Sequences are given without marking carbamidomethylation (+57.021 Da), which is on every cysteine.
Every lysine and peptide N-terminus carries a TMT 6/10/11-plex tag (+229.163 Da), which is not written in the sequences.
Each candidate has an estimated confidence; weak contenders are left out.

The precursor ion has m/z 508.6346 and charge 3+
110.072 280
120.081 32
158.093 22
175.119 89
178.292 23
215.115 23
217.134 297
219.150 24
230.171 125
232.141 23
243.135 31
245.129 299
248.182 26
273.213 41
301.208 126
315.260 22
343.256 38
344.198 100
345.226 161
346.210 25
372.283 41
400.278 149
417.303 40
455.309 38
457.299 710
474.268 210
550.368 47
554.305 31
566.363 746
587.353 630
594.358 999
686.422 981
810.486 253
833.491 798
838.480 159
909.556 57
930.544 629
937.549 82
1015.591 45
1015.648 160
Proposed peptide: AVGHPFVIQ(+0.98)LGR (99%)
Chemical formula: C68[13C]4H115N18[15N]O17 | Calculated mass: 1522.8823 Da | Precursor error: -0.2 ppm | Matched intensity: 95% | Bond coverage: 11 of 11 | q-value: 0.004 | Precursor neutral mass: 1522.882 Da | Order taken from the database: none
Peak labels:
110.072 280 imm H
120.081 32 imm F
158.093 22 y(1)-NH3
175.119 89 y(1)
178.292 23 ?
215.115 23 y(2)-NH3
217.134 297 PF-CO internal
219.150 24 ?
230.171 125 whole tag
232.141 23 y(2)
243.135 31 IQ(+0.98) internal
245.129 299 PF internal
248.182 26 ?
273.213 41 a(1)
301.208 126 b(1)
315.260 22 ?
343.256 38 ?
344.198 100 PFV internal
345.226 161 y(3)
346.210 25 b(5)^2
372.283 41 a(2)
400.278 149 b(2)
417.303 40 ?
455.309 38 ?
457.299 710 b(3)
474.268 210 y(4)
550.368 47 ?
554.305 31 y(10)-NH3^2
566.363 746 a(4)
587.353 630 y(5)
594.358 999 b(4)
686.422 981 y(6)
810.486 253 a(6)
833.491 798 y(7)
838.480 159 b(6)
909.556 57 a(7)
930.544 629 y(8)
937.549 82 b(7)
1015.591 45 ?
1015.648 160 ?

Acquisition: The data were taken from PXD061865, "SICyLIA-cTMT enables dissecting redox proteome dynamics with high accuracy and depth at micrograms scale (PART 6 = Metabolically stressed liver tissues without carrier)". Taxon: Mus musculus. Conditions of this sample: strain: C57BL/6J background; material: liver; tmt channels: wild type and ob/ob mouse livers. The digestion used trypsin. For these measurements the instrument was Orbitrap Fusion Lumos. Multiply charged fragments may be listed at their singly charged m/z, since the data were charge-deconvoluted.